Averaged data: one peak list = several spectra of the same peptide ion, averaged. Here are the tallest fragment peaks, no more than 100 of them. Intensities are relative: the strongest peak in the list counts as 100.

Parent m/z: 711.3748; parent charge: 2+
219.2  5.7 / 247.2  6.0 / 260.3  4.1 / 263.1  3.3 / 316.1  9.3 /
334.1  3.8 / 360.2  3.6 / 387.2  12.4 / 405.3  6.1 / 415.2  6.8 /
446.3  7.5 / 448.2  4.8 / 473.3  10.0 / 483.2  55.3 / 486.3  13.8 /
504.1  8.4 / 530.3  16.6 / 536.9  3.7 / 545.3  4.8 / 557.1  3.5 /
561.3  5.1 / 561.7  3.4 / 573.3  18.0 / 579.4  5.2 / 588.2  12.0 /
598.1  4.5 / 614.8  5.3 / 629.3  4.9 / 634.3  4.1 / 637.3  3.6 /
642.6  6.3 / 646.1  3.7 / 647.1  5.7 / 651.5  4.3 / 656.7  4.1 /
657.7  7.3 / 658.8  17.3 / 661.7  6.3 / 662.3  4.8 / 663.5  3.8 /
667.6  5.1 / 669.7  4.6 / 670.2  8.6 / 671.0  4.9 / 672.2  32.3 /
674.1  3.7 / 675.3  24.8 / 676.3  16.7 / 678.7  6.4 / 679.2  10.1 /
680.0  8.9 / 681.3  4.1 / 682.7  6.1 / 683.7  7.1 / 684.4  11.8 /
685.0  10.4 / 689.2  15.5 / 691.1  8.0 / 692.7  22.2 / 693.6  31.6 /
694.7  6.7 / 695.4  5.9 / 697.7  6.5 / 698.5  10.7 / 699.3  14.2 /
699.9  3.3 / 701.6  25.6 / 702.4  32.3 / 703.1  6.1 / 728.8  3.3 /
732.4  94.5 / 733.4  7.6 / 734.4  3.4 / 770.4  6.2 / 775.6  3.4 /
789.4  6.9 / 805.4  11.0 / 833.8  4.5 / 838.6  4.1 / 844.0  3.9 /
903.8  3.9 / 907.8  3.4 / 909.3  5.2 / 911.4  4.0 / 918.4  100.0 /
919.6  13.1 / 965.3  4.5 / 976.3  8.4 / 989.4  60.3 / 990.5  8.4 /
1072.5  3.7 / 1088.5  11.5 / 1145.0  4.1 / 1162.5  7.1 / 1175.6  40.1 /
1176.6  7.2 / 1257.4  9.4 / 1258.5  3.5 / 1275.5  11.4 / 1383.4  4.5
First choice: FVSVAWGNDSVIK
Est. probability: 99%
Modified residues: none; Elemental formula: C66H100N16O19; Calculated mass: 1420.7351 Da; Protein: Enhancer of mRNA-decapping protein 4-like protein pdc1 (pdc1, O13892); Location: 297-309; Taxon: Schizosaccharomyces pombe; Order not fixed by the main ion series: F1-V2, S10-V11
Fragment annotation:
y8 918.4
y7 732.4
y9 989.4
y11 1175.6
b6-H2O 672.2
precursor-H2O++ 702.4
y6 675.3
b5-H2O or y9-H2O++ 486.3
y8 13C 919.6
y11++ 588.2
y10 1088.5
b12 1275.5
b3-H2O 316.1
y9 13C 990.5
b9 976.3
b5 504.1
y7 13C 733.4
y4 446.3
y11 13C 1176.6
b11 1162.5
b4-H2O 415.2
b2 247.2
y5 561.3
a6 662.3
b3 334.1

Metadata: Sample from Schizosaccharomyces pombe. The spectra were recorded with CID fragmentation. Fragments were measured at unit resolution, so match them within 0.5 m/z.